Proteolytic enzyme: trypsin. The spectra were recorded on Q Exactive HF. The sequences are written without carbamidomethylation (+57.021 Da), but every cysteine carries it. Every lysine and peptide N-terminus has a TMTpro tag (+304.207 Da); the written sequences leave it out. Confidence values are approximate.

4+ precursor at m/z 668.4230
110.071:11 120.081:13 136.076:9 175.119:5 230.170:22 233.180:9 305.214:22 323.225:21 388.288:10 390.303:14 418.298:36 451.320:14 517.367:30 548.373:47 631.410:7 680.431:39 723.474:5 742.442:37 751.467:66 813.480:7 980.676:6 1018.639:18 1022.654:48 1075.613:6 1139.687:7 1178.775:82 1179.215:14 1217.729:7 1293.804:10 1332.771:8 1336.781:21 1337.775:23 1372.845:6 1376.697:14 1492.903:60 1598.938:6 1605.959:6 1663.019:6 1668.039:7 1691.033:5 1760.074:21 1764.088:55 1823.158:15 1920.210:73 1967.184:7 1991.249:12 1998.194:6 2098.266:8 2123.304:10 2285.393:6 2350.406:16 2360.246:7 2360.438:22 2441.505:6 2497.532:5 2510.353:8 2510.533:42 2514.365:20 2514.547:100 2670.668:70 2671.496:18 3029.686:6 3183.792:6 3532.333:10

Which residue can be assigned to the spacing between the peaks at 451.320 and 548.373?
The difference is 97.053, which corresponds to proline (P), residue mass 97.053.

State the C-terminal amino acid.
K, that is, lysine.

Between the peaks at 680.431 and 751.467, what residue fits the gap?
A difference of 71.036 is observed; it matches alanine (A), residue mass 71.037.

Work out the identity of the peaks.
451.32 y(1)+ +K, 548.37 y(2)+ +P, 980.68 y(3)+ +K, 1178.78 y(5)+ +PT, 1293.80 y(6)+ +D, 1823.16 y(8)+ +PK, 1920.21 y(9)+ +P, 1991.25 y(10)+ +A, 418.30 b(1)+ +I, 517.37 b(2)+ +V, 680.43 b(3)+ +Y, 751.47 b(4)+ +A, 1492.90 b(8)+, 2123.30 b(11)+ +PTK, 390.30 a(1)+, 723.47 a(4)+, 2670.67 prec+, 631.41 PTK internal, 742.44 PPKD internal, 136.08 imm(Y), 305.21 whole tag

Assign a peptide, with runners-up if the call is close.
{"IVYAPPKDPTKPK": "99%"}

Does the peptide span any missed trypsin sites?
Cleavage did not occur after K7; the total is 1.

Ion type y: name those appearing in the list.
y1, y2, y3, y5, y6, y8, y9 and y10.

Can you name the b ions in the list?
b1, b2, b3, b4, b8 and b11.

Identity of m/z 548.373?
Peak m/z 548.373 -> y(2)+: the last 2 residues (PK), charge 1+.